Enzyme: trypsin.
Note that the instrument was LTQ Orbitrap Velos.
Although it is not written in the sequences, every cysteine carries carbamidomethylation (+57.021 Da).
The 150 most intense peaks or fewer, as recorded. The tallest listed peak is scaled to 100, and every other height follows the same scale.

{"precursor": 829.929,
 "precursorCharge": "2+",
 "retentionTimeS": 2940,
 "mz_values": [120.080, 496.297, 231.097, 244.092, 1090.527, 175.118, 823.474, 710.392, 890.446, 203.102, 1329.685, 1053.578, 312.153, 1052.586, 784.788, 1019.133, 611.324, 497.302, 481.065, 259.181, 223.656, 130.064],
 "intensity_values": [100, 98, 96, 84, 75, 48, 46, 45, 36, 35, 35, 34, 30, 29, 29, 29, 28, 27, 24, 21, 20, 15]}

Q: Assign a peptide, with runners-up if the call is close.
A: TEVNYTQLVDLHAR
Certainty: almost certain, 99%

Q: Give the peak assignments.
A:
175.118 → y1+
203.102 → a2+
231.097 → b2+
312.153 → b3-H2O+
496.297 → y4+
497.302 → y4+ iso1
611.324 → y5+
710.392 → y6+
823.474 → y7+
1052.586 → y9+
1329.685 → y11+

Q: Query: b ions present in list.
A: b2.

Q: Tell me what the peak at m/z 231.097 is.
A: The peak at m/z 231.097 belongs to b2+, i.e. the first 2 residues (TE), charge 1+.